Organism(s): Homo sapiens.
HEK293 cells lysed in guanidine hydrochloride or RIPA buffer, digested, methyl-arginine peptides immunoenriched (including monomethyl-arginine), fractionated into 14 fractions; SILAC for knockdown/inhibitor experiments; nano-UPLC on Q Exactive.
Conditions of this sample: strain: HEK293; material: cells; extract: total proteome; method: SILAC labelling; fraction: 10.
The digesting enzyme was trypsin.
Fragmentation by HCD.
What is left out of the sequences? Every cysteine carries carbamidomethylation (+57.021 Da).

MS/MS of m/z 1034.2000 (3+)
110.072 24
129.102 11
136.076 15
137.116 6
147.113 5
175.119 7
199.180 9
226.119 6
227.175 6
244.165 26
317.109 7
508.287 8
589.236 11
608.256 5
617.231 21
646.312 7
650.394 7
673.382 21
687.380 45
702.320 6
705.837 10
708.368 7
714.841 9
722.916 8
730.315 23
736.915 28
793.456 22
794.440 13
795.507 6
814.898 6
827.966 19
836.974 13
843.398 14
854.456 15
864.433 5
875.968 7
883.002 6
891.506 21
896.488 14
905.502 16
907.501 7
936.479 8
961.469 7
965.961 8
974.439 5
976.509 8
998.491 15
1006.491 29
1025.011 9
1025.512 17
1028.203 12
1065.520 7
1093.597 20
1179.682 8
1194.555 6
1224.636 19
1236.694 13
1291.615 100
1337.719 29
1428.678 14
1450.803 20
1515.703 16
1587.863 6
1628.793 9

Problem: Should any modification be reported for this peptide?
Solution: Negative.

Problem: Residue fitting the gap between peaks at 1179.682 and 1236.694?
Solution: The distance between the peaks is 57.012, which fits the residue mass of glycine (G), 57.021.

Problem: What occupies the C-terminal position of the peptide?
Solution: Arginine (R).

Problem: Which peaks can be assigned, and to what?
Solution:
175.119 → y1 +R
508.287 → y4 +AVY
708.368 → y6 +AE
936.479 → y8 +VE
1065.520 → y9 +E
1194.555 → y10 +E
1291.615 → y11 +P
646.312 → y11^2+
1428.678 → y12 +H
714.841 → y12^2+
1515.703 → y13 +S
1628.793 → y14 +L
814.898 → y14^2+
864.433 → y15^2+ +V
961.469 → y17^2+ +GH
795.507 → b7
1179.682 → b11
1236.694 → b12 +G
687.380 → b13^2+ +H
736.915 → b14^2+ +V
793.456 → b15^2+ +L
836.974 → b16^2+ +S
905.502 → b17^2+ +H
705.837 → y12-H2O^2+
827.966 → b16-H2O^2+
896.488 → b17-H2O^2+
1028.203 → p-H2O^3+
199.180 → int. LL-CO
227.175 → int. LL
110.072 → imm H
136.076 → imm Y

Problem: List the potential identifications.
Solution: RLLELGITGPEGHVLSHPEEVEAEAVYR - 90%

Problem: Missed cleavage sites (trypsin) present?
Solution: Yes, 1: after R1.